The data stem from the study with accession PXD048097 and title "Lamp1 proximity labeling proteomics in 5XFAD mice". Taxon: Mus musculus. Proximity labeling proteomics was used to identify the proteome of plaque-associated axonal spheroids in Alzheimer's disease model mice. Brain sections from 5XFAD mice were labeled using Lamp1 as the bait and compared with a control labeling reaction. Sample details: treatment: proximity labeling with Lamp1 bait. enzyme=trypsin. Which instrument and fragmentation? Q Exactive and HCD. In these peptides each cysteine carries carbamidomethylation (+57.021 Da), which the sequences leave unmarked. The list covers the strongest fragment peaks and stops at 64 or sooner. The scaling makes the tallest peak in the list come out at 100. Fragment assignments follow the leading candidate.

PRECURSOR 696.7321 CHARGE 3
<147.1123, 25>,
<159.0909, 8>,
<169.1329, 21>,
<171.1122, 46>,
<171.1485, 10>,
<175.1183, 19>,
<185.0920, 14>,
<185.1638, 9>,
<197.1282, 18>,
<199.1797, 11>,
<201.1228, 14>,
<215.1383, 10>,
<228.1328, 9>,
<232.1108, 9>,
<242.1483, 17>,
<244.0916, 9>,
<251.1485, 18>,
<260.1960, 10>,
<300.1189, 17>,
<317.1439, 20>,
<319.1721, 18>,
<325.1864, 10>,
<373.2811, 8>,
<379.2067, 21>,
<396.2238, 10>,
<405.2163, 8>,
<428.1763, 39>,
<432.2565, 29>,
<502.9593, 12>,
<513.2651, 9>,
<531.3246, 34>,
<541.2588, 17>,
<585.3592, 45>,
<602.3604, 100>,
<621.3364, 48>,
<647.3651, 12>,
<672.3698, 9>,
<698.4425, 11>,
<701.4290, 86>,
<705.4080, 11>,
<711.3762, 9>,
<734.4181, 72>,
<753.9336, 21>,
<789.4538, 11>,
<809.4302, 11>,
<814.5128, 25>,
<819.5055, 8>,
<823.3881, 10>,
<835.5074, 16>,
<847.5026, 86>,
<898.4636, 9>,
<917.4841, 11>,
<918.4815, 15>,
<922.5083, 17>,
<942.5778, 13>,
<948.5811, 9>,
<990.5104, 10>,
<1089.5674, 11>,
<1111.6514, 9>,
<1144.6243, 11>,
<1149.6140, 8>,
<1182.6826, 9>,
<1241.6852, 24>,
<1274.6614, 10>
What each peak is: y6 602.3604 | y7 701.4290 | b7 847.5026 | b6 734.4181 | b5 621.3364 | internal VA 171.1122 | internal PSDQ 428.1763 | y5 531.3246 | y4 432.2565 | y8 814.5128 | y12 1241.6852 | b3 379.2067 | y1 175.1183 | b2 251.1485 | y3 319.1721 | internal PSD 300.1189 | internal PSDQL 541.2588 | internal QI 242.1483 | internal IS 201.1228 | internal PS 185.0920 | y9 942.5778 | y11 1144.6243 | b11 1274.6614 | internal DQ 244.0916 | a7 819.5055
Call: IHQIELIPSDQLVAVISGR (0.99)
Mass error: +0.3 ppm | Explained intensity: 62% | Bond coverage: 14 of 18 | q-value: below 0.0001 | From protein: Serine/threonine-protein kinase MRCK alpha (Cdc42bpa, Q3UU96) | Position in protein: 1255-1273 | Residues whose order the peaks leave open: I1-H2, I4-E5, S9-D10, S17-G18